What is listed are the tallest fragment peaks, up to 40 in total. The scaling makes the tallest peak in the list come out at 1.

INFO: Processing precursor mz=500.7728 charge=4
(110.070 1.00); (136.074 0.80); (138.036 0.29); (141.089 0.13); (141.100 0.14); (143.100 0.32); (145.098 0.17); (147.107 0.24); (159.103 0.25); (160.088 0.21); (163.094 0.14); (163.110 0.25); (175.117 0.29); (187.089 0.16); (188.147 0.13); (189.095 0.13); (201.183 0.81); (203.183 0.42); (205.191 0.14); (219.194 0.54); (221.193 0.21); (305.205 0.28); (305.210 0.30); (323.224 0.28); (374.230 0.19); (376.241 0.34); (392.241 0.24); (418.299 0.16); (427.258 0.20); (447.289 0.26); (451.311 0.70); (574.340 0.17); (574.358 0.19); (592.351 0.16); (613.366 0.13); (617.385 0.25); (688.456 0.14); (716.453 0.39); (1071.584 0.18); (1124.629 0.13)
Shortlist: {"(itraq8)-AALGVHMSAYDEK(itraq8)": "99%"}
Formula: C74[13C]14H142N22[15N]2O26S | Matched intensity: 40% | Cleavages seen: 7 of 12 | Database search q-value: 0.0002 | Measured neutral mass: 1999.062 Da
Interpreted peaks:
| m/z | ion |
|---|---|
| 110.070 | imm H |
| 136.074 | imm Y |
| 305.210 | tag ion |
| 376.241 | b1 |
| 427.258 | b6++ |
| 447.289 | b2 |
| 451.311 | y1 |
| 617.385 | b4 |
| 688.456 | a5 |
| 716.453 | b5 |
| 1071.584 | b8 |

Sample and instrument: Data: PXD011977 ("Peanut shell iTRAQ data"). The sample was prepared from Arachis hypogaea. Sample conditions: run type: fraction series; material: shell; extract: high-pH reversed-phase peptide fraction; itraq channels: mixed treatment conditions. Proteolysis: trypsin. Run on TripleTOF 5600.